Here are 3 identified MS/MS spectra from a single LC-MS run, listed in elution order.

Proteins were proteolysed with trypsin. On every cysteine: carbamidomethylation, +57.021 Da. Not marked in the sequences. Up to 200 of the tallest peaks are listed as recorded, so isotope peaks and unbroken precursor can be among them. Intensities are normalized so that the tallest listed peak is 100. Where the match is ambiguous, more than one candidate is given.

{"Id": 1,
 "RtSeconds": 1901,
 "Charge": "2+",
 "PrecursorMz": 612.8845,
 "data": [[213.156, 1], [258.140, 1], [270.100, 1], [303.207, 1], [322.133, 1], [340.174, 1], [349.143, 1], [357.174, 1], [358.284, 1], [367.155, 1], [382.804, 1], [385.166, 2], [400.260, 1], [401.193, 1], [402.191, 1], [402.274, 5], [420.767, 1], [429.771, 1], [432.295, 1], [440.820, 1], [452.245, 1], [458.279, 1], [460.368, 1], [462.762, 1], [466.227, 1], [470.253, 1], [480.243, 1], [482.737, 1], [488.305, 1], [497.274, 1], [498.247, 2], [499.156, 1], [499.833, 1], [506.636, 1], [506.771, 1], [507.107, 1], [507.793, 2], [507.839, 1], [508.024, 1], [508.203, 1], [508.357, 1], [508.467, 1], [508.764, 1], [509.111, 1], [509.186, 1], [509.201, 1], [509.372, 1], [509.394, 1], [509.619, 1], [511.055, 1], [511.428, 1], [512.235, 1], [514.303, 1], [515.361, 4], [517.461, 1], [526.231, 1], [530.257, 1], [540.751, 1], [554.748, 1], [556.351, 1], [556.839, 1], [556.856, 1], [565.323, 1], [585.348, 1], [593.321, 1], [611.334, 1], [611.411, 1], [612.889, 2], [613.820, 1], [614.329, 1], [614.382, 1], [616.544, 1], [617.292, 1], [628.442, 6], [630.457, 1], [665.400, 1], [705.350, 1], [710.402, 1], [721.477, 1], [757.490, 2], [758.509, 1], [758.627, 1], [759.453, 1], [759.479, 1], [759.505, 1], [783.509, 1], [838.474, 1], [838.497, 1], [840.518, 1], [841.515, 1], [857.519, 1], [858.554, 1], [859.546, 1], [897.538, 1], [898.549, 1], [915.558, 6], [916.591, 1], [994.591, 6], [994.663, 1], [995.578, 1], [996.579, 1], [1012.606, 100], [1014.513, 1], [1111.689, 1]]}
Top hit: LVPGTELIVKR 99%
Precursor error: -4.7 ppm
Ions assigned: 303.207 y2, 402.274 y3, 515.361 y4, 628.442 y5, 757.490 y6, 429.771 y7^2+, 915.558 y8, 458.279 y8^2+, 1012.606 y9, 1111.689 y10, 556.351 y10^2+, 213.156 b2, 710.402 b7, 840.518 y7-H2O, 841.515 y7-NH3, 420.767 y7-H2O^2+, 897.538 y8-H2O, 994.591 y9-H2O, 995.578 y9-NH3, 385.166 internal PGTE, 611.334 internal PGTELI, 556.856 y10^2+ isotope, 996.579 y9-NH3 isotope

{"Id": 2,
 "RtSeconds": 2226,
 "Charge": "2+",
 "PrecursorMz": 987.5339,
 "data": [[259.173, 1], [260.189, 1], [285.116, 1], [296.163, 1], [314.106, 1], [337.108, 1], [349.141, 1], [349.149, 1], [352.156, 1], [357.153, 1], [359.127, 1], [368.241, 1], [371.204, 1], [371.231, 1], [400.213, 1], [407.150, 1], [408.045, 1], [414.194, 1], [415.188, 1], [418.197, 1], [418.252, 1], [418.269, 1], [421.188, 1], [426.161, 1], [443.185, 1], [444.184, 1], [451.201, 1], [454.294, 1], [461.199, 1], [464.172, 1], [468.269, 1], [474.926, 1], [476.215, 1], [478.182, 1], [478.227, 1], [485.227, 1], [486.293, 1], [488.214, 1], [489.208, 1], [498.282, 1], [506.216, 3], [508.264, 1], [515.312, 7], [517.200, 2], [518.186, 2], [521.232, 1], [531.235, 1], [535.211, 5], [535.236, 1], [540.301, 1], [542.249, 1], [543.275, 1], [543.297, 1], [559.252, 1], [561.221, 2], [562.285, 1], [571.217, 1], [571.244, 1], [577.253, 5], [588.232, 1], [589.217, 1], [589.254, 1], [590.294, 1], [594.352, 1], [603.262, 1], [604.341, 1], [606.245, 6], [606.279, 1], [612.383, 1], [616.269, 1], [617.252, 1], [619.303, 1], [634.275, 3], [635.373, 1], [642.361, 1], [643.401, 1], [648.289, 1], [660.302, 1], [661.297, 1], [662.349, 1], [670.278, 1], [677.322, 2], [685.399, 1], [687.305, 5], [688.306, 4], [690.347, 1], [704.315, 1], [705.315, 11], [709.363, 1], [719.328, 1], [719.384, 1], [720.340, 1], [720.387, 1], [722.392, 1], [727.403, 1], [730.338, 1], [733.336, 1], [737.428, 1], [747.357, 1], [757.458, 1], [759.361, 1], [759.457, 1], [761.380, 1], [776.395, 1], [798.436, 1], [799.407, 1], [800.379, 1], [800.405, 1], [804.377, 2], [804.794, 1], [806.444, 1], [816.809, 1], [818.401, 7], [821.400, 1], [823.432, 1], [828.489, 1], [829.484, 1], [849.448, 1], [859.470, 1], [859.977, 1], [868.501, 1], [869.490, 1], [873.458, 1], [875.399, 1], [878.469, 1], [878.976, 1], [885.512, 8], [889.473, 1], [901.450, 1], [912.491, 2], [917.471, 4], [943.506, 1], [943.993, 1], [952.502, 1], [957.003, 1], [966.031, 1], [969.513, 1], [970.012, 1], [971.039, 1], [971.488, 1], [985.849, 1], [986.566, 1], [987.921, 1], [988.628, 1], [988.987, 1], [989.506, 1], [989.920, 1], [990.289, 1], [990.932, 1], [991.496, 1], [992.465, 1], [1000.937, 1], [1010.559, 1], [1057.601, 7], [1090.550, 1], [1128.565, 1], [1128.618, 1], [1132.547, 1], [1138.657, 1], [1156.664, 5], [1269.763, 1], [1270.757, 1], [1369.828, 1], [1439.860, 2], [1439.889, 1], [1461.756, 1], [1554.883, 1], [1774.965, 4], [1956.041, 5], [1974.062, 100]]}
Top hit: AQGYDAVIVATGANKPGTLK 99%
Precursor error: -2.5 ppm
Ions assigned: 418.269 y4, 515.312 y5, 643.401 y6, 757.458 y7, 828.489 y8, 885.512 y9, 1057.601 y11, 1156.664 y12, 1269.763 y13, 635.373 y13^2+, 1439.860 y15, 1554.883 y16, 859.470 y17^2+, 1774.965 y18, 535.211 b5, 606.245 b6, 705.315 b7, 818.401 b8, 917.471 b9, 498.282 y5-NH3, 868.501 y9-NH3, 1138.657 y12-H2O, 878.976 y18-H2O^2+, 943.506 y19-NH3^2+, 517.200 b5-H2O, 518.186 b5-NH3, 588.232 b6-H2O, 589.217 b6-NH3, 687.305 b7-H2O, 800.379 b8-H2O, 971.488 b10-NH3, 1128.565 b12-H2O, 677.322 a7, 889.473 a9, 1974.062 parent, 349.149 internal QGY, 371.204 internal GANK, 688.306 b7-H2O isotope, 859.977 y17^2+ isotope, 1270.757 y13 isotope

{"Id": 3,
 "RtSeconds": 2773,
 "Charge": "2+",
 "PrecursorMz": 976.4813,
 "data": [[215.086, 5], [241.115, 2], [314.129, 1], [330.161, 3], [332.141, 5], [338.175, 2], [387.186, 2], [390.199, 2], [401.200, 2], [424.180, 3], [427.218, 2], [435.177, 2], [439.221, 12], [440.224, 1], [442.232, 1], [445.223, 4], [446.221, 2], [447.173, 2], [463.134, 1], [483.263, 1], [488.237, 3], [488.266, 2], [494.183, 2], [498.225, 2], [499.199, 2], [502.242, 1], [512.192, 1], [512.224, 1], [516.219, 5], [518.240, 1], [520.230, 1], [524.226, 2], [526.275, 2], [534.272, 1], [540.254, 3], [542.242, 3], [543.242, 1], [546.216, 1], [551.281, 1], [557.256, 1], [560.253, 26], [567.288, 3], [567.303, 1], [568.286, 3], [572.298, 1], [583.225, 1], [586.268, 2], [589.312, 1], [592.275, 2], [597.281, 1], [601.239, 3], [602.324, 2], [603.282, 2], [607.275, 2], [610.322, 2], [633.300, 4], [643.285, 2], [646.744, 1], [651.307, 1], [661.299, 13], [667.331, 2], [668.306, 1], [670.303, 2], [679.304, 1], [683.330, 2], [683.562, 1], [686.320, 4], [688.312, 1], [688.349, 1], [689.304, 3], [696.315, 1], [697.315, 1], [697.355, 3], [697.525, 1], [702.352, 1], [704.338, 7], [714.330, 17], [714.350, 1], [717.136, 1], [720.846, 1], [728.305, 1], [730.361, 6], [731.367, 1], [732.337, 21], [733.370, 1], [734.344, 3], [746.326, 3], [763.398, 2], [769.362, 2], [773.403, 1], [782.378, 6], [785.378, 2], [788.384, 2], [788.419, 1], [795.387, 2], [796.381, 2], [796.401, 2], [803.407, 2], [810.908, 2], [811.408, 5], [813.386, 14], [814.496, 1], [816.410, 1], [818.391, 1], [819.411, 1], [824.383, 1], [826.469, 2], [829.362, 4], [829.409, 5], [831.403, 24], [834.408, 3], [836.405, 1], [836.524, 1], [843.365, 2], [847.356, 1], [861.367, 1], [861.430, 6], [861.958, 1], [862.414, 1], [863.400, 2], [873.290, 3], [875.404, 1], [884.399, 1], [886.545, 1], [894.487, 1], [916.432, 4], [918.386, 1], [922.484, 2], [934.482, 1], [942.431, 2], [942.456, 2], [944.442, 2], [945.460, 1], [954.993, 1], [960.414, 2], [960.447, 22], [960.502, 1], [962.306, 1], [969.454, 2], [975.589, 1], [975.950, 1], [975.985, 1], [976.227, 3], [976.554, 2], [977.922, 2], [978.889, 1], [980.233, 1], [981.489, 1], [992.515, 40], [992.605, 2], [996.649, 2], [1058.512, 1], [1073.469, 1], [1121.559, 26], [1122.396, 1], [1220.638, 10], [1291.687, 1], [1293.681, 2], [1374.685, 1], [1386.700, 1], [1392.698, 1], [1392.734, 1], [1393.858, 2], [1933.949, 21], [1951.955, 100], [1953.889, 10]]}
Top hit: TETLDTAVEPLSQQTYR 99%
Precursor error: -2.8 ppm
Ions assigned: 338.175 y2, 439.221 y3, 567.288 y4, 782.378 y6, 992.515 y8, 1121.559 y9, 1220.638 y10, 1392.698 y12, 810.908 y14^2+, 861.430 y15^2+, 332.141 b3, 445.223 b4, 560.253 b5, 661.299 b6, 732.337 b7, 831.403 b8, 960.447 b9, 488.237 y8-NH3^2+, 1374.685 y12-H2O, 688.349 y12-NH3^2+, 314.129 b3-H2O, 427.218 b4-H2O, 542.242 b5-H2O, 643.285 b6-H2O, 714.330 b7-H2O, 813.386 b8-H2O, 942.431 b9-H2O, 704.338 a7, 803.407 a8, 1951.955 parent, 330.161 internal TLD, 387.186 internal DTAV, 401.200 internal LDTA, 440.224 y3 isotope, 543.242 b5-H2O isotope